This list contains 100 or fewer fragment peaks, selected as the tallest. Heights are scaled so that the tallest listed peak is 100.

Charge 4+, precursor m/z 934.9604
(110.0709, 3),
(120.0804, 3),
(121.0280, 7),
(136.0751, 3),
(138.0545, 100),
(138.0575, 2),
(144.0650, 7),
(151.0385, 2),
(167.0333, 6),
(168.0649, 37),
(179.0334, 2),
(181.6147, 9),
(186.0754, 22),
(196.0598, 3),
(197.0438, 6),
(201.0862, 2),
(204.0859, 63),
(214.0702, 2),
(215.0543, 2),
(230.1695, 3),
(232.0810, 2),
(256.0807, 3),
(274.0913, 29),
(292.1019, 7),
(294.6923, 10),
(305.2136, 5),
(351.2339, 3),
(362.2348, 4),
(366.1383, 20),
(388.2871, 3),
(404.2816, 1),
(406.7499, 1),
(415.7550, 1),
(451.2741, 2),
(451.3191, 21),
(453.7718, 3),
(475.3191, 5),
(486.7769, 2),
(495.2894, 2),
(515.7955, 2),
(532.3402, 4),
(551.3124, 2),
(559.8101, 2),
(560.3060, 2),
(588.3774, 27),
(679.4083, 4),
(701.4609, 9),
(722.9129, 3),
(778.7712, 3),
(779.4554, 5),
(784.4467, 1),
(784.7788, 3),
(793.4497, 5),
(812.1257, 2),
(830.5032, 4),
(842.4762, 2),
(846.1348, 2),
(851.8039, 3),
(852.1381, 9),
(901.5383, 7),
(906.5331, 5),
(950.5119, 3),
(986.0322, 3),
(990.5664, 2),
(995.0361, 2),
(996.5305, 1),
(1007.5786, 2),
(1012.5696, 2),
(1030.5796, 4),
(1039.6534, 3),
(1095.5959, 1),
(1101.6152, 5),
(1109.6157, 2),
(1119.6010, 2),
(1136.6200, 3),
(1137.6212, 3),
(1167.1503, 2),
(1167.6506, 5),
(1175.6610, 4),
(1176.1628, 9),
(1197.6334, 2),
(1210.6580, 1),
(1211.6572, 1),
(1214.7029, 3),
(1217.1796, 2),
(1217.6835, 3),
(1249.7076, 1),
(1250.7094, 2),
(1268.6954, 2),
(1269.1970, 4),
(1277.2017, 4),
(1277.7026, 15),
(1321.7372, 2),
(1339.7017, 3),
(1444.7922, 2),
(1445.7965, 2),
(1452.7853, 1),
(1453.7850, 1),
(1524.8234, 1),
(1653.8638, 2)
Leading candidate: [TMTpro]-GLGFN[Glycan:HexNAc3Hex3NeuAc1]LTELAEAEIHK[TMTpro], probability 90%
Elemental formula: C147[13C]14H260N26[15N]4O69; Precursor mass error: +0.4 ppm; Explained intensity: 74%; Cleavages seen: 15 of 15; Neutral mass: 3735.812 Da
Assigned peaks:
451.3191  y1
588.3774  y2
294.6923  y2++
701.4609  y3
351.2339  y3++
830.5032  y4
415.7550  y4++
901.5383  y5
451.2741  y5++
1030.5796  y6
515.7955  y6++
1101.6152  y7
551.3124  y7++
1214.7029  y8
1444.7922  y10
362.2348  b1
475.3191  b2
532.3402  b3
679.4083  b4
793.4497  b5
906.5331  b6
1007.5786  b7
1136.6200  b8
1249.7076  b9
950.5119  b15++
406.7499  y4-H2O++
1012.5696  y6-H2O
1119.6010  b8-NH3
138.0545  oxonium HexNAc fragment
144.0650  oxonium HexNAc fragment
168.0649  oxonium HexNAc-2H2O
186.0754  oxonium HexNAc-H2O
204.0859  oxonium HexNAc
274.0913  oxonium NeuAc-H2O
292.1019  oxonium NeuAc
366.1383  oxonium HexHexNAc
851.8039  Y1+++
1175.6610  Y0++
1277.2017  Y1++
201.0862  int. AE
110.0709  H immonium
120.0804  F immonium
305.2136  intact tag
1137.6212  b8 isotope
1176.1628  Y0++ isotope
1250.7094  b9 isotope
1445.7965  y10 isotope

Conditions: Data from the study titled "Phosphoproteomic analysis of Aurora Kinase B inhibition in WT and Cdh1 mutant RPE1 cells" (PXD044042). Sample source (organism): Homo sapiens. The enzyme used for digestion was trypsin. Instrument = Orbitrap Eclipse; fragmentation = HCD.